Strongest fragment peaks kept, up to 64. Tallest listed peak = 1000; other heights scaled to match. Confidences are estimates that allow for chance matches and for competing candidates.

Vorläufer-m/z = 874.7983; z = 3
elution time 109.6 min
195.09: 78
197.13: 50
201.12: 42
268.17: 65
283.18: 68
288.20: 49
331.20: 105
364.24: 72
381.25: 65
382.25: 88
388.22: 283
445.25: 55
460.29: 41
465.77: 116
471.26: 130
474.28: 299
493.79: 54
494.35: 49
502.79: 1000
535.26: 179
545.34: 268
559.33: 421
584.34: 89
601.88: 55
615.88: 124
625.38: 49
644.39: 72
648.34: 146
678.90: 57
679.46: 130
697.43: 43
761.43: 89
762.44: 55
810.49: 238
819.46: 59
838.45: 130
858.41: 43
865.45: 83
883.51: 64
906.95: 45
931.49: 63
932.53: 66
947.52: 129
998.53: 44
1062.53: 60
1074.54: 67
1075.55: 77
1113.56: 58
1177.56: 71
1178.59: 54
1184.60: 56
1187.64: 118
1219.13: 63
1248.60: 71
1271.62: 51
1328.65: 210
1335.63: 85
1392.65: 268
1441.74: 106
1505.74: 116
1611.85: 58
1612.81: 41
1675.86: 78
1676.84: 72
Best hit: [+57.0215]-KPVALLMHGLLGSADDWLLM[+15.9949]GPSK
Match confidence: about even
Runners-up: K[+57.0215]PVALLMHGLLGSADDWLLM[+15.9949]GPSK - about even
Same sequence; the site is what is uncertain.
Protein: Egg-specific protein (693022, Q17219) | Organism: Bombyx mori | Measured neutral mass: 2621.373 Da
Assigned peaks (first sequence): 195.09 internal HG, 197.13 internal PV, 268.17 internal PVA, 283.18 b2, 331.20 y3, 364.24 b3-H2O, 381.25 internal PVAL, 382.25 b3, 388.22 y4, 465.77 b8-NH3^2+, 471.26 y5-CH4SO, 474.28 b8^2+, 493.79 b9-H2O^2+, 502.79 b9^2+, 535.26 y5, 559.33 b10^2+, 584.34 y6-CH4SO, 615.88 b11^2+, 644.39 b12^2+, 648.34 y6, 678.90 b13-H2O^2+, 679.46 b6, 697.43 y7-CH4SO, 761.43 y7, 810.49 b7, 838.45 b16^2+, 906.95 y17^2+, 931.49 b17^2+, 998.53 y9-CH4SO, 1062.53 y9, 1113.56 y10-CH4SO, 1177.56 y10, 1184.60 y11-CH4SO, 1219.13 y23^2+, 1248.60 y11, 1328.65 y13-CH4SO, 1335.63 y12, 1392.65 y13, 1441.74 y14-CH4SO, 1505.74 y14, 1611.85 y16-CH4SO

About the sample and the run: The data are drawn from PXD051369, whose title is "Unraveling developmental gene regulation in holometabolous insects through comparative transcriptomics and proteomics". The biological material was derived from Bombyx mori. Sample details: material: whole animal; time: egg, freshly laid (white); stage: egg. The peptides come from proteins digested with trypsin. Instrument and fragmentation method: Orbitrap Exploris 480, HCD.